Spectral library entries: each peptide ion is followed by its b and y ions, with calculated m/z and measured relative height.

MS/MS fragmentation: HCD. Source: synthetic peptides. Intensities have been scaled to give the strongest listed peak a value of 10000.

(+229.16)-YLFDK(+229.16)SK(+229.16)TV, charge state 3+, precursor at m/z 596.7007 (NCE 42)
x = 219.1339; intensity = 800; label = y2
x = 393.2336; intensity = 10000; label = b1
x = 506.3176; intensity = 4600; label = b2
x = 510.8445; intensity = 8501; label = y5^2
x = 563.3391; intensity = 1600; label = b5^2
x = 568.3580; intensity = 1400; label = y6^2
x = 576.3918; intensity = 1801; label = y3
x = 641.8922; intensity = 2800; label = y7^2
x = 653.3860; intensity = 2200; label = b3
x = 663.4238; intensity = 3101; label = y4
x = 698.4342; intensity = 3501; label = y8^2
x = 768.4130; intensity = 10000; label = b4
x = 1125.6709; intensity = 900; label = b5

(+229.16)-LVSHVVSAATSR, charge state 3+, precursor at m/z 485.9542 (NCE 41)
x = 175.1190; intensity = 2500; label = y1
x = 262.1510; intensity = 400; label = y2
x = 333.7104; intensity = 2500; label = b4^2
x = 343.2543; intensity = 2500; label = b1
x = 363.1987; intensity = 300; label = y3
x = 383.2447; intensity = 200; label = b5^2
x = 434.2358; intensity = 600; label = y4
x = 442.3227; intensity = 3799; label = b2
x = 505.2729; intensity = 900; label = y5
x = 529.3547; intensity = 10000; label = b3
x = 592.3049; intensity = 4199; label = y6
x = 666.4136; intensity = 2000; label = b4
x = 691.3734; intensity = 4099; label = y7
x = 765.4821; intensity = 100; label = b5
x = 790.4418; intensity = 1000; label = y8

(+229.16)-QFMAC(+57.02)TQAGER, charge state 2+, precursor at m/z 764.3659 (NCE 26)
x = 175.1190; intensity = 6201; label = y1
x = 304.1616; intensity = 200; label = y2
x = 358.2288; intensity = 10000; label = b1
x = 361.1830; intensity = 900; label = y3
x = 432.2201; intensity = 1200; label = y4
x = 505.2972; intensity = 4099; label = b2
x = 560.2787; intensity = 700; label = y5
x = 636.3377; intensity = 3799; label = b3
x = 661.3264; intensity = 1000; label = y6
x = 707.3748; intensity = 3701; label = b4
x = 821.3571; intensity = 2300; label = y7
x = 867.4055; intensity = 2300; label = b5
x = 892.3942; intensity = 3701; label = y8
x = 968.4531; intensity = 1700; label = b6
x = 1023.4346; intensity = 4099; label = y9
x = 1096.5117; intensity = 2700; label = b7
x = 1167.5488; intensity = 2100; label = b8
x = 1170.5031; intensity = 8999; label = y10
x = 1224.5703; intensity = 800; label = b9
x = 1353.6129; intensity = 3899; label = b10

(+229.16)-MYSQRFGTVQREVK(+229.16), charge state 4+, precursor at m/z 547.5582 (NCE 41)
x = 361.2107; intensity = 3101; label = b1
x = 376.2757; intensity = 10000; label = y1
x = 380.7476; intensity = 700; label = y4^2
x = 448.2365; intensity = 1899; label = b5^2
x = 475.3441; intensity = 3101; label = y2
x = 494.3111; intensity = 1200; label = y6^2
x = 524.2740; intensity = 3101; label = b2
x = 526.3089; intensity = 800; label = y11^3
x = 528.6153; intensity = 600; label = b11^3
x = 544.8349; intensity = 1300; label = y7^2
x = 550.2814; intensity = 700; label = b7^2
x = 555.3196; intensity = 600; label = y12^3
x = 571.6295; intensity = 500; label = b12^3
x = 573.3456; intensity = 6099; label = y8^2
x = 600.8053; intensity = 3101; label = b8^2
x = 604.3867; intensity = 2900; label = y3
x = 609.6740; intensity = 600; label = y13^3
x = 611.3060; intensity = 3501; label = b3
x = 646.8798; intensity = 3799; label = y9^2
x = 650.3395; intensity = 2200; label = b9^2
x = 714.3688; intensity = 1400; label = b10^2
x = 739.3646; intensity = 1200; label = b4

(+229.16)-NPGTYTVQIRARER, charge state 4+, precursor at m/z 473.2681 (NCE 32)
x = 175.1190; intensity = 2471; label = y1
x = 343.2088; intensity = 823; label = y8^3
x = 344.2131; intensity = 10000; label = b1
x = 376.8914; intensity = 1294; label = y9^3
x = 400.7461; intensity = 353; label = y6^2
x = 431.2458; intensity = 4236; label = y10^3
x = 441.2659; intensity = 235; label = b2
x = 460.2627; intensity = 471; label = y3
x = 464.7754; intensity = 4236; label = y7^2
x = 464.9284; intensity = 1294; label = y11^3
x = 498.2874; intensity = 4941; label = b3
x = 514.3096; intensity = 3647; label = y8^2
x = 516.2864; intensity = 823; label = y13^3
x = 529.6370; intensity = 118; label = b12^3
x = 531.2997; intensity = 118; label = y4
x = 564.8334; intensity = 9883; label = y9^2
x = 572.6512; intensity = 353; label = b13^3
x = 599.3350; intensity = 4119; label = b4
x = 646.3651; intensity = 6704; label = y10^2
x = 696.8890; intensity = 3059; label = y11^2
x = 725.3997; intensity = 706; label = y12^2
x = 762.3984; intensity = 471; label = b5
x = 773.9261; intensity = 235; label = y13^2

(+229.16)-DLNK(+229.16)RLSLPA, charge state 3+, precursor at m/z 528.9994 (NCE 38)
x = 187.1077; intensity = 10000; label = y2
x = 300.1918; intensity = 300; label = y3
x = 345.1971; intensity = 2500; label = b1
x = 458.2812; intensity = 1000; label = b2
x = 465.2946; intensity = 1400; label = b4^2
x = 500.3079; intensity = 100; label = y5
x = 507.3371; intensity = 300; label = y7^2
x = 543.3452; intensity = 300; label = b5^2
x = 564.3585; intensity = 300; label = y8^2
x = 572.3242; intensity = 300; label = b3
x = 599.8873; intensity = 300; label = b6^2
x = 620.9006; intensity = 2900; label = y9^2
x = 643.4033; intensity = 700; label = b7^2
x = 656.4090; intensity = 100; label = y6
x = 699.9453; intensity = 200; label = b8^2
x = 1085.6831; intensity = 100; label = b5

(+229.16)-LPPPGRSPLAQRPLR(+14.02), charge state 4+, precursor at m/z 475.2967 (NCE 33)
x = 189.1346; intensity = 1400; label = y1
x = 200.1394; intensity = 200; label = y3^2
x = 278.1899; intensity = 100; label = y4^2
x = 302.2187; intensity = 100; label = y2
x = 322.2065; intensity = 100; label = y8^3
x = 343.2543; intensity = 8398; label = b1
x = 399.2714; intensity = 2100; label = y3
x = 424.2712; intensity = 1200; label = b6^2
x = 434.2798; intensity = 100; label = y7^2
x = 440.3070; intensity = 800; label = b2
x = 454.6090; intensity = 300; label = y12^3
x = 467.7872; intensity = 1700; label = b7^2
x = 482.8062; intensity = 1600; label = y8^2
x = 486.9599; intensity = 800; label = y13^3
x = 500.6385; intensity = 1600; label = b12^3
x = 519.3109; intensity = 10000; label = y14^3
x = 526.3222; intensity = 2000; label = y9^2
x = 570.6841; intensity = 800; label = b14^3
x = 572.8557; intensity = 1400; label = b9^2
x = 608.3742; intensity = 1300; label = b10^2
x = 672.4035; intensity = 200; label = b11^2
x = 681.4099; intensity = 500; label = y12^2
x = 729.9362; intensity = 500; label = y13^2
x = 778.4626; intensity = 500; label = y14^2

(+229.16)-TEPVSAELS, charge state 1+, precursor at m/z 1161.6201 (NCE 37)
x = 219.1339; intensity = 200; label = y2
x = 331.2179; intensity = 4399; label = b1
x = 460.2605; intensity = 10000; label = b2
x = 557.3132; intensity = 3000; label = b3
x = 656.3817; intensity = 3401; label = b4
x = 702.3668; intensity = 200; label = y7
x = 743.4137; intensity = 3701; label = b5
x = 814.4508; intensity = 2200; label = b6
x = 943.4934; intensity = 5000; label = b7
x = 1056.5775; intensity = 900; label = b8

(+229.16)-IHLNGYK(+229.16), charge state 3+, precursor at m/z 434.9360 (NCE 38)
x = 240.6602; intensity = 3101; label = b2^2
x = 297.2023; intensity = 500; label = b3^2
x = 343.2543; intensity = 7700; label = b1
x = 354.2237; intensity = 900; label = b4^2
x = 376.2757; intensity = 5801; label = y1
x = 382.7345; intensity = 900; label = b5^2
x = 480.3132; intensity = 10000; label = b2
x = 539.3391; intensity = 1300; label = y2
x = 593.3973; intensity = 600; label = b3
x = 596.3605; intensity = 2900; label = y3
x = 710.4034; intensity = 1899; label = y4

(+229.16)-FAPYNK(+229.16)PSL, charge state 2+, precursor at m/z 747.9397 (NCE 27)
x = 316.1867; intensity = 1100; label = y3
x = 377.2386; intensity = 5898; label = b1
x = 448.2757; intensity = 10000; label = b2
x = 524.3054; intensity = 400; label = y7^2
x = 545.3285; intensity = 200; label = b3
x = 559.8240; intensity = 800; label = y8^2
x = 590.3500; intensity = 8799; label = b6^2
x = 638.8763; intensity = 400; label = b7^2
x = 673.4446; intensity = 800; label = y4
x = 682.3923; intensity = 1801; label = b8^2
x = 708.3918; intensity = 400; label = b4
x = 787.4875; intensity = 700; label = y5
x = 822.4348; intensity = 800; label = b5
x = 950.5508; intensity = 600; label = y6
x = 1047.6036; intensity = 6001; label = y7
x = 1118.6407; intensity = 2400; label = y8
x = 1179.6926; intensity = 300; label = b6

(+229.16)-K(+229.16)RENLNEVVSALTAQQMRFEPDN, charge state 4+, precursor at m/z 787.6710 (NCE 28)
x = 133.0608; intensity = 500; label = y1
x = 248.0877; intensity = 400; label = y2
x = 345.1405; intensity = 3601; label = y3
x = 514.3119; intensity = 300; label = b9^3
x = 543.3226; intensity = 700; label = b10^3
x = 567.0016; intensity = 600; label = b11^3
x = 604.6963; intensity = 400; label = b12^3
x = 638.3788; intensity = 700; label = b13^3
x = 671.8958; intensity = 200; label = b7^2
x = 704.7441; intensity = 300; label = b15^3
x = 721.4300; intensity = 800; label = b8^2
x = 747.4303; intensity = 400; label = b16^3
x = 770.9642; intensity = 800; label = b9^2
x = 777.3526; intensity = 300; label = y6
x = 814.4802; intensity = 400; label = b10^2
x = 843.1442; intensity = 1400; label = b18^3
x = 849.9988; intensity = 2100; label = b11^2
x = 892.1669; intensity = 600; label = b19^3
x = 906.5408; intensity = 1300; label = b12^2
x = 908.3931; intensity = 500; label = y7
x = 935.1812; intensity = 10000; label = b20^3
x = 957.0646; intensity = 400; label = b13^2
x = 992.5832; intensity = 300; label = b14^2
x = 1005.8744; intensity = 800; label = b22^3
x = 1036.4517; intensity = 400; label = y8
x = 1056.6125; intensity = 300; label = b15^2
x = 1120.6418; intensity = 200; label = b16^2
x = 1164.5103; intensity = 300; label = y9
x = 1235.5474; intensity = 400; label = y10
x = 1336.5950; intensity = 300; label = y11

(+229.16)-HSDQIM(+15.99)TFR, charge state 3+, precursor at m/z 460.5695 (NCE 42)
x = 175.1190; intensity = 4299; label = y1
x = 184.1182; intensity = 3999; label = b1^2
x = 227.6342; intensity = 1600; label = b2^2
x = 285.1477; intensity = 6001; label = b3^2
x = 322.1874; intensity = 2600; label = y2
x = 349.1770; intensity = 1400; label = b4^2
x = 367.2291; intensity = 7202; label = b1
x = 406.2102; intensity = 900; label = y6^2
x = 423.2350; intensity = 3201; label = y3
x = 454.2611; intensity = 1700; label = b2
x = 569.2881; intensity = 10000; label = b3
x = 683.3545; intensity = 300; label = y5
x = 697.3467; intensity = 2900; label = b4